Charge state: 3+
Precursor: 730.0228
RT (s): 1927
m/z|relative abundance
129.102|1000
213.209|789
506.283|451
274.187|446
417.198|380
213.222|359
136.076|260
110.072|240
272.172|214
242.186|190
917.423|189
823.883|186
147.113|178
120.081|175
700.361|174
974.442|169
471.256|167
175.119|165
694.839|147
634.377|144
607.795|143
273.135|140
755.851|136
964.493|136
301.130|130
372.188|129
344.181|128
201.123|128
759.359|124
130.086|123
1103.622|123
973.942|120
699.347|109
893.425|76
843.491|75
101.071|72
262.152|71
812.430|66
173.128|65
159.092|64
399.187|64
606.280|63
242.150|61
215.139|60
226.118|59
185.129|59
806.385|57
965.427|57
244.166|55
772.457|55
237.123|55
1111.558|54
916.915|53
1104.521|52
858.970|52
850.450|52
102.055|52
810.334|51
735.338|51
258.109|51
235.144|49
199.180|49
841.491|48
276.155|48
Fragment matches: 175.119 = y1+ +R, 272.172 = y2+ +P, 506.283 = y4+ +PH, 634.377 = y5+ +K, 850.450 = y7+ +TD, 964.493 = y8+ +N, 1111.558 = y9+ +F, 694.839 = y12++ +GGY, 759.359 = y13++ +E, 823.883 = y14++ +E, 916.915 = y15++ +W, 973.942 = y16++ +N, 242.186 = b2+ +LK, 965.427 = y16-NH3++, 102.055 = immonium E, 110.072 = immonium H, 120.081 = immonium F, 136.076 = immonium Y, 159.092 = immonium W, 974.442 = y16++ M+1
ID: LKNWEEGGYFNTDKPHPR
Match probability: 99%
Mods: none; Chemical formula: C99H142N28O29; Precursor mass error: -1.5 ppm; Matched intensity: 32%; Bond coverage: 12 of 17; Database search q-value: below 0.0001; Observed mass: 2187.047 Da; Order not fixed by the main ion series: L1-K2, G7-Y9, T12-D13, P15-H16

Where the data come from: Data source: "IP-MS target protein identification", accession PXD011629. The sample: material: SDS-PAGE gel band of immunoprecipitate; treatment: immunoprecipitation with monoclonal antibody; extract: antibody pull-down, in-gel digest. The proteins underwent trypsin digestion. The peptide ions were fragmented by HCD.